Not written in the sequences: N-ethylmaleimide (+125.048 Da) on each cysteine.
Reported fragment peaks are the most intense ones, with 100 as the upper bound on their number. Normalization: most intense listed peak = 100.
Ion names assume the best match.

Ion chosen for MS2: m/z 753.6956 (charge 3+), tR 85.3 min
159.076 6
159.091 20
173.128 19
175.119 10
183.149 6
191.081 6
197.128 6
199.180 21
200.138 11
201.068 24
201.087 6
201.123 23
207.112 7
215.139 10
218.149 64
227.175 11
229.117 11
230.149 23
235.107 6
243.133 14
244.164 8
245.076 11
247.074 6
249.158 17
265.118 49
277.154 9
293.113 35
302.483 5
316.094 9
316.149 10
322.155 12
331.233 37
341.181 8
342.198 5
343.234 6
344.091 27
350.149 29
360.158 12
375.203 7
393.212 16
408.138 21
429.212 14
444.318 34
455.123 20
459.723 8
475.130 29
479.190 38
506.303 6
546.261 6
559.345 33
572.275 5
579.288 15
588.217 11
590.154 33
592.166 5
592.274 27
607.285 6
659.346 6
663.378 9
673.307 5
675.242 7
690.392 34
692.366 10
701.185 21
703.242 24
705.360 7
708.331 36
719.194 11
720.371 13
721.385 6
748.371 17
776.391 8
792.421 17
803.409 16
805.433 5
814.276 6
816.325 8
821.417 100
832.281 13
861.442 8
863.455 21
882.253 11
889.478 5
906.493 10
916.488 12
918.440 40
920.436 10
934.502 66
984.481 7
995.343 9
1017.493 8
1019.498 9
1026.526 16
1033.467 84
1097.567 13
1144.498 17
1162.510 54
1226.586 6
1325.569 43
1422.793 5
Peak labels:
218.149 → y2 +AK
331.233 → y3 +I
444.318 → y4 +L
559.345 → y5 +D
918.440 → y7 +CM
459.723 → y7²⁺
1033.467 → y8 +D
1162.510 → y9 +E
1325.569 → y10 +Y
230.149 → b2 +TK
393.212 → b3 +Y
579.288 → b4 +W
708.331 → b5 +E
821.417 → b6 +L
934.502 → b7 +I
1097.567 → b8 +Y
200.138 → y2-H2O
201.123 → y2-NH3
1144.498 → y9-H2O
375.203 → b3-H2O
803.409 → b6-H2O
916.488 → b7-H2O
199.180 → int(LI-CO)
215.139 → int(EL-CO)
227.175 → int(LI)
229.117 → int(DL)
243.133 → int(EL)
245.076 → int(ED)
247.074 → int(MD)
249.158 → int(IY-CO)
265.118 → int(YE-CO)
277.154 → int(IY)
293.113 → int(YE)
316.094 → int(DC-CO)
322.155 → int(YW-CO)
344.091 → int(DC)
350.149 → int(YW)
360.158 → int(MDL)
408.138 → int(YED)
429.212 → int(WEL)
475.130 → int(DCM)
479.190 → int(YWE)
588.217 → int(CMDL)
590.154 → int(DCMD)
592.274 → int(YWEL)
607.285 → int(KYWE)
159.091 → immonium W
Candidates, best first:
* TKYWELIYEDCMDLIAK: 99%
Mods: only the fixed ones
Monoisotopic mass: 2258.0639 Da
Matched intensity: 70%
Bonds covered: 13 of 16
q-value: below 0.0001
Measured neutral mass: 2258.065 Da
Likely also present: SLDLSGQAFDEAYAEFQQLK, charge 3, m/z 754.03; its peaks: b3 316.149, y5 663.378, y6 792.421, y7 863.455, y8 1026.526

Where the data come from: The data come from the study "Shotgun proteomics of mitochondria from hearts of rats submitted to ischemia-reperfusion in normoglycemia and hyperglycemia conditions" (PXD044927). Species sampled: Rattus norvegicus. Experimental condition: material: cardiac mitochondria; treatment: ex vivo ischemia-reperfusion; medium: hyperglycemic Krebs-Henseleit buffer. The proteins were cleaved with trypsin. Mass spectrometer used: Q Exactive HF.